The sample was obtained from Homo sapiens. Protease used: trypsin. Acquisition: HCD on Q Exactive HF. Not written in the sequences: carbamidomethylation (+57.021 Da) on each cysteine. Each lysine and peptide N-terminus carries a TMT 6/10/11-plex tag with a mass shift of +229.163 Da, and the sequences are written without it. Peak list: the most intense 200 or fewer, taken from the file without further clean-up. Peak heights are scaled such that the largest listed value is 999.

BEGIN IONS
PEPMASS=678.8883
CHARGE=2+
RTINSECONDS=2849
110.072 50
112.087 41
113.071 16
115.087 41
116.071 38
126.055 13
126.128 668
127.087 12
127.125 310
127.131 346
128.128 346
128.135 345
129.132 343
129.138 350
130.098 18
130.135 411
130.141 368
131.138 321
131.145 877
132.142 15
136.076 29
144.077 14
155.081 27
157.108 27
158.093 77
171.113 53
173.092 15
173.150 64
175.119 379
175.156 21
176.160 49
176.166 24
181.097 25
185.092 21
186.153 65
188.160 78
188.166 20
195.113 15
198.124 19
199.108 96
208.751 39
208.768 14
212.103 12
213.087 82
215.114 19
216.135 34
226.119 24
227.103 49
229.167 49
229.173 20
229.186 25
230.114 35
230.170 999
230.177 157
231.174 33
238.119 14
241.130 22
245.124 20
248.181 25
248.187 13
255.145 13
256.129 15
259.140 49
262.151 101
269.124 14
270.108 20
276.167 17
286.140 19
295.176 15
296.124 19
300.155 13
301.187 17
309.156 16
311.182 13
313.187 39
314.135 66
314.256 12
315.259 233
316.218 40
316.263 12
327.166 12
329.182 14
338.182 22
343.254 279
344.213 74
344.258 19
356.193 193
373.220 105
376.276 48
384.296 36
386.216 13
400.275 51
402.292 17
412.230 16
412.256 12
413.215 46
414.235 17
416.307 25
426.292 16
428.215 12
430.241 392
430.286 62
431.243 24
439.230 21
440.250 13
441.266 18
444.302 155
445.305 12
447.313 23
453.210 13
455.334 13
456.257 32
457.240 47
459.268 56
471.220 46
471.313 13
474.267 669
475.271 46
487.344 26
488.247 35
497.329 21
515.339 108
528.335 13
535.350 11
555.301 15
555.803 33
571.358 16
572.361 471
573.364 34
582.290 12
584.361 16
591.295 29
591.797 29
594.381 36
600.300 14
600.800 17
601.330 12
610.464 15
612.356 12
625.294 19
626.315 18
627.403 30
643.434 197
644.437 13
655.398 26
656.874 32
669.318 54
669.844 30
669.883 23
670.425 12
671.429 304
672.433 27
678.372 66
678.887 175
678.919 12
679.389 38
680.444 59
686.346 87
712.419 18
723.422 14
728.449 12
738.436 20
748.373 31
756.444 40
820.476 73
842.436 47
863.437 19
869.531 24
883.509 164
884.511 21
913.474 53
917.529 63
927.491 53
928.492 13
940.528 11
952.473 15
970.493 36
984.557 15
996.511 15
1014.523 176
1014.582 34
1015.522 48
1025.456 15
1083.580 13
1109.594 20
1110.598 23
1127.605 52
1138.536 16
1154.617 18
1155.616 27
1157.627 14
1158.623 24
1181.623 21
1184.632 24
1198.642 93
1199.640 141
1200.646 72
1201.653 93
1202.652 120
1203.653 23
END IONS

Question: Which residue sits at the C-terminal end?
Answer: Arginine, i.e. R.

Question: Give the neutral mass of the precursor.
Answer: 1355.762 Da [(m/z − 1.00728) × 2].

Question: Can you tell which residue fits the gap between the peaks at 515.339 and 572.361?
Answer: Observed 57.022, residue mass 57.021, matched to glycine (G).

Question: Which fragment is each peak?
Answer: [(175.119, "y1"), (276.167, "y2"), (373.220, "y3"), (474.267, "y4"), (686.346, "y6"), (842.436, "y8"), (913.474, "y9"), (457.240, "y9++"), (1014.523, "y10"), (343.254, "b1"), (444.302, "b2"), (515.339, "b3"), (572.361, "b4"), (671.429, "b5"), (883.509, "b7"), (984.557, "b8"), (157.108, "y1-H2O"), (158.093, "y1-NH3"), (259.140, "y2-NH3"), (356.193, "y3-NH3"), (456.257, "y4-H2O"), (669.318, "y6-NH3"), (996.511, "y10-H2O"), (426.292, "b2-H2O"), (497.329, "b3-H2O"), (315.259, "a1"), (416.307, "a2"), (487.344, "a3"), (643.434, "a5"), (669.883, "prec-H2O++"), (678.887, "prec++"), (155.081, "int TA-H2O"), (171.113, "int TP-CO"), (173.092, "int TA"), (181.097, "int TP-H2O"), (185.092, "int PD-CO"), (199.108, "int TP"), (212.103, "int TAG-H2O"), (213.087, "int PD"), (230.114, "int TAG"), (296.124, "int PDT-H2O"), (300.155, "int TPT"), (314.135, "int PDT"), (329.182, "int TAGV"), (112.087, "imm(R-NH3)"), (230.170, "cleaved tag"), (126.128, "tag reporter"), (127.125, "tag reporter"), (127.131, "tag reporter"), (128.128, "tag reporter"), (128.135, "tag reporter"), (129.132, "tag reporter"), (129.138, "tag reporter"), (130.135, "tag reporter"), (130.141, "tag reporter"), (131.138, "tag reporter"), (131.145, "tag reporter"), (132.142, "tag reporter M+1"), (231.174, "cleaved tag M+1"), (316.263, "a1 M+1"), (344.258, "b1 M+1"), (445.305, "b2 M+1"), (475.271, "y4 M+1"), (573.364, "b4 M+1"), (644.437, "a5 M+1"), (672.433, "b5 M+1"), (679.389, "prec++ M+1"), (884.511, "b7 M+1"), (1015.522, "y10 M+1")]

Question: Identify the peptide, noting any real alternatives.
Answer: LTAGVPDTPTR, very high, 99%
Another precursor seems to contribute: NPPPEFAK (2+), giving y1 376.276, b2 441.266, y2 447.313, y3 594.381, y4 723.422, y5 820.476, y6 917.529, y7 1014.582